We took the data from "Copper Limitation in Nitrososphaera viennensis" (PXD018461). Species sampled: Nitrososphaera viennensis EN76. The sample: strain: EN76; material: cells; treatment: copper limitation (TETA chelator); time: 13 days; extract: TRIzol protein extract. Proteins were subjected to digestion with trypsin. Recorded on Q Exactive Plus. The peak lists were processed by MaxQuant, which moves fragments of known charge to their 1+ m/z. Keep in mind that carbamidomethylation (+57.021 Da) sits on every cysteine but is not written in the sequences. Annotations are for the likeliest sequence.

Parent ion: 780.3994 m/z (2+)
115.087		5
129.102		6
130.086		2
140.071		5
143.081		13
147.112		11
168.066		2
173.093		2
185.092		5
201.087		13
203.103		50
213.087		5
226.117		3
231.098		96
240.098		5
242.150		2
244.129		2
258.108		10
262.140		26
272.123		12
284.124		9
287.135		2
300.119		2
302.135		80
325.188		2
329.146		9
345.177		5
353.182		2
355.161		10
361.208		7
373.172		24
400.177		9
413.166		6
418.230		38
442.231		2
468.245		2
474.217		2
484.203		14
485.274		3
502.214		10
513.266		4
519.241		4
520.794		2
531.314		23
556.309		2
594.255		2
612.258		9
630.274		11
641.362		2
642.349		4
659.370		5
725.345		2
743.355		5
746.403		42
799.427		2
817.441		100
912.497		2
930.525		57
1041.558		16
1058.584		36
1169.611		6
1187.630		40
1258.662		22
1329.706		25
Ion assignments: 115.087 internal AA-CO | 129.102 y1-H2O | 130.086 y1-NH3 | 143.081 internal AA | 147.112 y1 | 173.093 internal EA-CO | 201.087 internal EA | 203.103 a2 | 213.087 b2-H2O | 231.098 b2 | 240.098 internal EQ-H2O | 242.150 internal QI | 244.129 y2-H2O | 258.108 internal EQ | 262.140 y2 | 272.123 internal EAA | 284.124 b3-H2O | 287.135 internal ASQ | 302.135 b3 | 329.146 internal AEQ | 345.177 a4 | 355.161 b4-H2O | 361.208 y3 | 373.172 b4 | 418.230 y4 | 442.231 internal AEQI | 474.217 a5 | 484.203 b5-H2O | 502.214 b5 | 520.794 y10-H2O(2+) | 531.314 y5 | 612.258 b6-H2O | 630.274 b6 | 641.362 y6-H2O | 642.349 y6-NH3 | 659.370 y6 | 725.345 b7-H2O | 743.355 b7 | 746.403 y7 | 799.427 y8-H2O | 817.441 y8 | 930.525 y9 | 1041.558 y10-NH3 | 1058.584 y10 | 1169.611 y11-H2O | 1187.630 y11 | 1258.662 y12 | 1329.706 y13
Best candidate: TEAAEQIASQLGVDK (almost certain)
Modified residues: none
Formula: C65H110N18O26
Calculated monoisotopic mass: 1558.7839 Da
Precursor error: +0.2 ppm
Share of listed intensity explained: 94%
From protein: 30S ribosomal protein S24e (rps24e, A0A060HRP0)
Residues: 36-50
Organism: Nitrososphaera viennensis
Neutral mass: 1558.784 Da
Residues whose order the peaks leave open: T1-E2